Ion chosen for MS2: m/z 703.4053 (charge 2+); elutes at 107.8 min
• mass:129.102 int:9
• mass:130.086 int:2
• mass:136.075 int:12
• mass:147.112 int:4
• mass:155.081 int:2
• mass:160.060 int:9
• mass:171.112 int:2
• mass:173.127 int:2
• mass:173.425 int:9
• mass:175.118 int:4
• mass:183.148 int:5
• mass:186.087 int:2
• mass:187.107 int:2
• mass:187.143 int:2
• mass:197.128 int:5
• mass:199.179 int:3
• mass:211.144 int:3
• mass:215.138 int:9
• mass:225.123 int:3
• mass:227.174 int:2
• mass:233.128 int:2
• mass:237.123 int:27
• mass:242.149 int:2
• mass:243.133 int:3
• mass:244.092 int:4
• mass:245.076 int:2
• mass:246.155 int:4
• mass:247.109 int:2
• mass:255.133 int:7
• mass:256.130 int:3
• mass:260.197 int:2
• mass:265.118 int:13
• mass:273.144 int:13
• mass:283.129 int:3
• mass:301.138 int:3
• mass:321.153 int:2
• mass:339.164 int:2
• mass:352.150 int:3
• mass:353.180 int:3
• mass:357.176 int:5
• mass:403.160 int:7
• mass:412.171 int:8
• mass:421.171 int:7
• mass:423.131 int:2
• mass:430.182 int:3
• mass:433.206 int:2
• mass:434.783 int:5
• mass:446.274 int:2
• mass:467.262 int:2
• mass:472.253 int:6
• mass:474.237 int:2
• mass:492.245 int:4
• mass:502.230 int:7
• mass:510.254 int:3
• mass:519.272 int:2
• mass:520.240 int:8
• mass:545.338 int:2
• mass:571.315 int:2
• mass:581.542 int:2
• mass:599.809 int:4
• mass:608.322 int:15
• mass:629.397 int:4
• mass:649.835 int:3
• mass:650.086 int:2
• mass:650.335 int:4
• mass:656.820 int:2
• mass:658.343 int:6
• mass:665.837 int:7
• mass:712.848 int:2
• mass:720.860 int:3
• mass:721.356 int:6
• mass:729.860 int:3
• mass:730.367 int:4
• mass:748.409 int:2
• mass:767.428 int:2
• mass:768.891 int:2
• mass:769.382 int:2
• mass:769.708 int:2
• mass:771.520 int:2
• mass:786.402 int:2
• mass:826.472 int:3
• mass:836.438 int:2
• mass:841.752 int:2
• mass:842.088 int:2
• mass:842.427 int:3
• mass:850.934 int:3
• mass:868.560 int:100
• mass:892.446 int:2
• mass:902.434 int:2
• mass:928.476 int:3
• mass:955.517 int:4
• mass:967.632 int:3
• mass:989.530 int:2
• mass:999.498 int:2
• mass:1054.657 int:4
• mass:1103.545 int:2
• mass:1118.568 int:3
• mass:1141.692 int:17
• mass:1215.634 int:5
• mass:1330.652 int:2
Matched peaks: Imm-Y at 136.075, y1 at 175.118, internal PI-CO at 183.148, internal SV at 187.107, internal VP at 197.128, internal II-CO at 199.179, internal PI at 211.144, internal II at 227.174, a2 at 237.123, y2 at 246.155, b2-H2O at 247.109, b2 at 265.118, b3 at 352.150, b4-H2O at 421.171, y8++ at 434.783, y4 at 446.274, b5-H2O at 520.240, y5 at 545.338, b7-H2O at 730.367, y8 at 868.560, y9 at 967.632, y10 at 1054.657, y11 at 1141.692
Candidates, best first:
- TYSSVPIIVISAR [almost certain, 99%]
PTMs: none
Calculated monoisotopic mass: 1404.7977 Da
Mass error: -1.2 ppm
Bond coverage: 8 of 12
Protein match: Stage 0 sporulation protein A homolog (ABID13_002199, A0AA41FE56)
Residues whose order the peaks leave open: T1-Y2, P6-I8, I10-S11

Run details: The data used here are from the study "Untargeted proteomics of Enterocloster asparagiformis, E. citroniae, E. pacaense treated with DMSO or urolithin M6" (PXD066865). Protease used: trypsin. Instrument = Orbitrap Fusion.